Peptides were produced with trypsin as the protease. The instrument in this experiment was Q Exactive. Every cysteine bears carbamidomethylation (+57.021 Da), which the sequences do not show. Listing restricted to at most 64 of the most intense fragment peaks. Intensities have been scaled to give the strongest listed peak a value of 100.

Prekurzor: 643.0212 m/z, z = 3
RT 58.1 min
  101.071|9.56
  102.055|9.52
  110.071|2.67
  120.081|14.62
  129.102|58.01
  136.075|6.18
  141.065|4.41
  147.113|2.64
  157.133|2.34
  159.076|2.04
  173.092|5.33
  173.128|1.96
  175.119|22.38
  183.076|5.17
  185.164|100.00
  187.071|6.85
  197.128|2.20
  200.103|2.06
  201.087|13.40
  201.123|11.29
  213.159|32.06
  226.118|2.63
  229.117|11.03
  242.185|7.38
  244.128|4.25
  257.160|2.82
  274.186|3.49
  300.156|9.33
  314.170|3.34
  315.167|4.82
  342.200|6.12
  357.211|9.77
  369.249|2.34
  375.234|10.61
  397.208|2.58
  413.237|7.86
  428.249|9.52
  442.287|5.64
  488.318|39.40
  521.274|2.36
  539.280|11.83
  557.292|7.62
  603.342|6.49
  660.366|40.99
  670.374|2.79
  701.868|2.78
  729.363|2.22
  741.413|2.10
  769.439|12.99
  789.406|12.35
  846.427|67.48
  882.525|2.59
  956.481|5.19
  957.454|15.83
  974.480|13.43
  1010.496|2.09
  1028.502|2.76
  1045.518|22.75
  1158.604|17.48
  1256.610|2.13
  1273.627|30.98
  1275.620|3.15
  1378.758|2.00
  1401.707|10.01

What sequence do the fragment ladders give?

The uncharged mass of the precursor at m/z 643.0212 (3+) is 1926.042 Da.

y ladder, starting at 19.018 for water plus a proton, read from the C-terminus:
y1 175.119: +156.101 = R
y2 274.186: +99.067 = V
y3 375.234: +101.048 = T
y4 488.318: +113.084 = L/I
y5 603.342: +115.024 = D
y6 660.366: +57.024 = G
y7 789.406: +129.040 = E
y8 846.427: +57.021 = G
y9 974.480: +128.053 = Q
y10 1045.518: +71.038 = A
y11 1158.604: +113.086 = L/I
y12 1273.627: +115.023 = D
y13 1401.707: +128.080 = K
MH+ minus the last y ion: 525.34 = a stretch that the mass alone does not identify

b ladder as read from the N-terminus, with a proton (1.007) as the base:
b2 213.159: +212.152 = perhaps L/I + V (order unknown)
b3 342.200: +129.041 = E
b4 413.237: +71.037 = A
b(n) 769.439: +356.202 = a stretch that the mass alone does not identify
b(n) 882.525: +113.086 = L/I

The complement of y 1401.707 lies 113.11 from b 413.237: L/I

The steps fix [gap 212.152]EALKDLAQGEGDLTVR, where a mass stands for residues that they leave open. Any L could be I.

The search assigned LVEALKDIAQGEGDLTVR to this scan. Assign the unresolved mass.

LV accounts for the 212.152 gap (calc. 212.152).
The whole peptide comes to 1926.042 Da, against 1926.042 measured.

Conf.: very high, 99%
Annotation: [(101.07, "imm(Q)"), (102.06, "imm(E)"), (159.08, "internal GE-CO"), (173.09, "internal EA-CO"), (173.13, "internal TV-CO"), (175.12, "y1"), (183.08, "internal EA-H2O"), (185.16, "a2"), (187.07, "internal GE"), (200.10, "internal AQ"), (201.09, "internal EA"), (201.12, "internal TV"), (213.16, "b2"), (229.12, "internal VE"), (242.19, "internal LK"), (244.13, "internal KD"), (257.16, "y2-NH3"), (274.19, "y2"), (300.16, "internal VEA"), (314.17, "internal EAL"), (342.20, "b3"), (357.21, "internal LKD"), (375.23, "y3"), (413.24, "b4"), (428.25, "internal ALKD"), (488.32, "y4"), (603.34, "y5"), (660.37, "y6"), (769.44, "b7"), (789.41, "y7"), (846.43, "y8"), (882.53, "b8"), (956.48, "y9-H2O"), (957.45, "y9-NH3"), (974.48, "y9"), (1028.50, "y10-NH3"), (1045.52, "y10"), (1158.60, "y11"), (1256.61, "y12-NH3"), (1273.63, "y12"), (1401.71, "y13")]